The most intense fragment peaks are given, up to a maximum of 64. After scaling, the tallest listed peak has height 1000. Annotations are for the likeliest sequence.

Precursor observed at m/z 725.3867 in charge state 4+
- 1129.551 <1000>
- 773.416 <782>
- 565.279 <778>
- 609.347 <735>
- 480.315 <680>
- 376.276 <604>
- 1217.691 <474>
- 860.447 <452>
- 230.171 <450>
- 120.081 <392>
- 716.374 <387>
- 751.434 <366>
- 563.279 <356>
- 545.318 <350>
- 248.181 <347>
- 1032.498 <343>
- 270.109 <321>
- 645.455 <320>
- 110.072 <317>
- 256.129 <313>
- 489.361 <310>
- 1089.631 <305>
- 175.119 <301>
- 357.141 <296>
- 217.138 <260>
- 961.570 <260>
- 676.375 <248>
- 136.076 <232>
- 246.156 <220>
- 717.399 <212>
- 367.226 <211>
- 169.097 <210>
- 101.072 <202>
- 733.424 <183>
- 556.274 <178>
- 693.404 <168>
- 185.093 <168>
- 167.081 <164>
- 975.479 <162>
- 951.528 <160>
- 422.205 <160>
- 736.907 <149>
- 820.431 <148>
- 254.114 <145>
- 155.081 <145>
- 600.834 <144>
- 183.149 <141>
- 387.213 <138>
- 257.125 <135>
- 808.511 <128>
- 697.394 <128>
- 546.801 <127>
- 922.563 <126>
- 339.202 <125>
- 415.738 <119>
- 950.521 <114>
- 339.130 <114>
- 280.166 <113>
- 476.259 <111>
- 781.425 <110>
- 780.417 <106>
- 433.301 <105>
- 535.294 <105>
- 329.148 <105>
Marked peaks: 175.119 [y1] | 246.156 [y2] | 563.279 [y5] | 773.416 [y7] | 387.213 [y7^2] | 860.447 [y8] | 975.479 [y9] | 1032.498 [y10] | 1129.551 [y11] | 565.279 [y11^2] | 367.226 [b1] | 480.315 [b2] | 751.434 [b5] | 961.570 [b7] | 1089.631 [b8] | 545.318 [b8^2] | 1217.691 [b9] | 609.347 [b9^2] | 736.907 [b12^2] | 556.274 [y11-H2O^2] | 733.424 [b5-H2O] | 415.738 [b6-H2O^2] | 600.834 [b9-NH3^2] | 820.431 [b14-NH3^2] | 155.081 [internal-PG] | 167.081 [internal-PS-H2O] | 169.097 [internal-PA] | 185.093 [internal-PS] | 256.129 [internal-PAS] | 257.125 [internal-QQ] | 270.109 [internal-PGD] | 339.202 [internal-PLQ] | 357.141 [internal-PGDS] | 101.072 [imm(Q)] | 110.072 [imm(H)] | 230.171 [whole tag]
Candidate peptides: {"(+229.16)-HIPSSPLQQPASPSLPGDSPLSTEAR": "secure"}
Modified residues: a TMT 6/10/11-plex tag on the N-terminus
Formula: C123[13C]4H205N34[15N]O42
Mass error: +3.1 ppm
Share of listed intensity explained: 68%
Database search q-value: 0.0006
Organism: Rattus norvegicus
Neutral mass: 2897.518 Da
Order not shown by the fragments: P3-S5, P6-L7, P10-S12, P13-L15, P20-L21, S22-E24

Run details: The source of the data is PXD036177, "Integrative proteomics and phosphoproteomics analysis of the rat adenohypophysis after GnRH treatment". Sampled organism(s): Rattus norvegicus. The sample: material: adenohypophysis; multiplexed conditions: negative control and GnRH (gonadorelin) treated. Enzyme: trypsin. The measurements used Q Exactive HF as the mass spectrometer and HCD for fragmentation.